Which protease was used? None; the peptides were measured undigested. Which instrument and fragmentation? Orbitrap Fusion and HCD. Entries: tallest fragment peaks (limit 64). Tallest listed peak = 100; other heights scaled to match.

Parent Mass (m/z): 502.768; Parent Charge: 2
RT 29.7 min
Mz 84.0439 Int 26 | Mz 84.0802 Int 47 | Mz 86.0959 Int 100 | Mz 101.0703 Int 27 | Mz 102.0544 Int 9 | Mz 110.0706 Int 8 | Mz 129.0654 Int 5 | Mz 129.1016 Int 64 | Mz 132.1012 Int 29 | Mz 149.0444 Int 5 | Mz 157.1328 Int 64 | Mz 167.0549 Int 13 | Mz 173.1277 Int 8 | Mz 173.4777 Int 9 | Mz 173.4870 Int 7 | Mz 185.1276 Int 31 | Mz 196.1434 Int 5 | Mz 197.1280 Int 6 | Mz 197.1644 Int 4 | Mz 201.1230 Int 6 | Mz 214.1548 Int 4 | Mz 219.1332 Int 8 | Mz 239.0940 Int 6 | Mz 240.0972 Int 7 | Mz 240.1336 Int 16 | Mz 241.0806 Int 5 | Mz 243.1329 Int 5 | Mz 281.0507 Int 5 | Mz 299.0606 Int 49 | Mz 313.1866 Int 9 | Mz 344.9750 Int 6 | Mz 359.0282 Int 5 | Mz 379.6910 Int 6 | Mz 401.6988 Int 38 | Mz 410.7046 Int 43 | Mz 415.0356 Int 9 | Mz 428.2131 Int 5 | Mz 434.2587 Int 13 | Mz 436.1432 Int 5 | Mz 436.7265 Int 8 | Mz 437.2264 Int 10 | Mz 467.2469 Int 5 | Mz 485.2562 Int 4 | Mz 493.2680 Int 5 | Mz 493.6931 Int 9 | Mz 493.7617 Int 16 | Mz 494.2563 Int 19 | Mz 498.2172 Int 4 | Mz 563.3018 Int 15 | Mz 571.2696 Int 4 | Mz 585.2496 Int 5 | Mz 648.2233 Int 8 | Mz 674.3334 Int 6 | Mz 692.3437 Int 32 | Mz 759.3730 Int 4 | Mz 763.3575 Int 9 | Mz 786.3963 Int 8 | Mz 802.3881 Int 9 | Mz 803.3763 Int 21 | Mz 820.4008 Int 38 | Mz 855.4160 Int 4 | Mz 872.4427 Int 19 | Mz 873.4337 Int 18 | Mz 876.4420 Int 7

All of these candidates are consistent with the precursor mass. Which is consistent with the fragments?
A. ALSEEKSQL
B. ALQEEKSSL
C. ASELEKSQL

B, peptide ALQEEKSSL. b and y ions with a match: 7 for A, 13 for B and 4 for C.

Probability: 99%
Ions assigned:
86.0959,imm L/I
157.1328,a2
84.0802,imm K-NH3
410.7046,y7++
820.4008,y7
401.6988,y7-H2O++
692.3437,y6
185.1276,b2
132.1012,y1
101.0703,imm Q
84.0439,imm E-H2O
803.3763,y7-NH3
494.2563,parent-NH3++
873.4337,b8
493.7617,parent-H2O++
563.3018,y5
434.2587,y4
313.1866,b3
102.0544,imm E
802.3881,y7-H2O
219.1332,y2
786.3963,b7
674.3334,y6-H2O
201.1230,y2-H2O
428.2131,b8-H2O++
467.2469,y8++
855.4160,b8-H2O
571.2696,b5